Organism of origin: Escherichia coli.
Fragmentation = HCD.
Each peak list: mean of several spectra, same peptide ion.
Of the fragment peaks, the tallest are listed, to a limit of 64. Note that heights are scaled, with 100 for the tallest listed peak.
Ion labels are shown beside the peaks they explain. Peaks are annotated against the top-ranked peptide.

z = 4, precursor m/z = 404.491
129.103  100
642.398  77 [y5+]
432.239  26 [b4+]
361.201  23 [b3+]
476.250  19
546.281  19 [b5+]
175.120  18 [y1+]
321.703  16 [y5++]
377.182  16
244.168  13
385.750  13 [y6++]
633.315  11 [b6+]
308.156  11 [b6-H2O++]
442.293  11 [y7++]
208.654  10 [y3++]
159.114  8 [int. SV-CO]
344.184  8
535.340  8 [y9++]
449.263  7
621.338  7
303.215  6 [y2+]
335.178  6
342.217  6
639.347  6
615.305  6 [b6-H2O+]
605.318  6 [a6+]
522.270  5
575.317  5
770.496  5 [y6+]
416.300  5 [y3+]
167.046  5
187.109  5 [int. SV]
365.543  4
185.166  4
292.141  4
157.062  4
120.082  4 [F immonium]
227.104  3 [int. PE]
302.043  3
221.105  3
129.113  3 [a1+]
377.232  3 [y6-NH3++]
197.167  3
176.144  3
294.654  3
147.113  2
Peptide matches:
* RFGANSVLKPEIKR: 0.99
PTMs: none | Formula: C72H123N23O19 | Calculated mass: 1613.9366 Da